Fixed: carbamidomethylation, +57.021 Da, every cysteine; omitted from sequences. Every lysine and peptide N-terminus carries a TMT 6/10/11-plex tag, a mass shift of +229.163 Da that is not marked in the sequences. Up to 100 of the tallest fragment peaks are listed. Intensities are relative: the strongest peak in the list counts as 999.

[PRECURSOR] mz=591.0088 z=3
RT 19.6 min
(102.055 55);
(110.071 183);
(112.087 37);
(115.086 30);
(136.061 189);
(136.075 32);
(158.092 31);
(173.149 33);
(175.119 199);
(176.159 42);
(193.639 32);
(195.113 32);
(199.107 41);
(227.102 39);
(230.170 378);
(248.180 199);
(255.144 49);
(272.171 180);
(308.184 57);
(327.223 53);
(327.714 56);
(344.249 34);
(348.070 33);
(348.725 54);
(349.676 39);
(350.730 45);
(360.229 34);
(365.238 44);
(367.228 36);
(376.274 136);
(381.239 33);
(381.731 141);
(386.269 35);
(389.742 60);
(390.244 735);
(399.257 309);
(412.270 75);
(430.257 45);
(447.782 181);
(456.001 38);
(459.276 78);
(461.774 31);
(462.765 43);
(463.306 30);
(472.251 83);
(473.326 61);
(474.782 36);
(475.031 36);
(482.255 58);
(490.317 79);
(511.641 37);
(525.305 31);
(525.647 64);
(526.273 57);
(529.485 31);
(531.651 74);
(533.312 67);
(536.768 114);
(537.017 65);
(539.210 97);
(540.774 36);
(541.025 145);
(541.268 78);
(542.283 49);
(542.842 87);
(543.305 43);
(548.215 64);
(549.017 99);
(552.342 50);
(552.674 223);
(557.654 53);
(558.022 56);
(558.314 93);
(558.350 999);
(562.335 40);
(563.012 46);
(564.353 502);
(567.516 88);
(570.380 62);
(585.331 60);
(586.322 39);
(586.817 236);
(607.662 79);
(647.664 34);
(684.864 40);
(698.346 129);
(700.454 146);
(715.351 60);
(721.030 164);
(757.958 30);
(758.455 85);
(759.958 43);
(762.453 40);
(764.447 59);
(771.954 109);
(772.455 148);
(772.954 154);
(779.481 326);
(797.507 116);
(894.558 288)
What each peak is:
  112.09 R-NH3 immonium
  193.64 b1 2+
  230.17 tag ion
  348.73 b4 2+
  350.73 y4 2+
  376.27 y1
  386.27 b1
  390.24 b5-H3PO4 2+
  399.26 y5 2+
  447.78 y6 2+
  490.32 y2
  558.35 parent-H3PO4 3+
  585.33 parent-NH3 3+
  684.86 y10-NH3 2+
  700.45 y4
  779.48 b5-H3PO4
  797.51 y5
  894.56 y6
Proposed sequence: RGPRT(ph)PPPINK - almost certain
Formula: C70[13C]8H134N21[15N]2O21P; Precursor error: -1.4 ppm; Backbone bonds with an ion: 7 of 10; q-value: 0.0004; Protein match: Zinc finger CCCH domain-containing protein 13 isoform X1 (zc3h13, A0AC58J6R4); Location: 1134-1144; Protein's organism: Danio rerio; Neutral mass: 1770.005 Da

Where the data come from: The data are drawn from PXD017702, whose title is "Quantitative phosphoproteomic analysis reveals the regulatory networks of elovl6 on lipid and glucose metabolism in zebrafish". Species: Danio rerio. Sample details: material: liver; extract: IMAC phosphopeptide enrichment; tmt mix: wild type and elovl6 knockout livers. Enzyme: trypsin. MS instrument: Q Exactive Plus | fragmentation: HCD.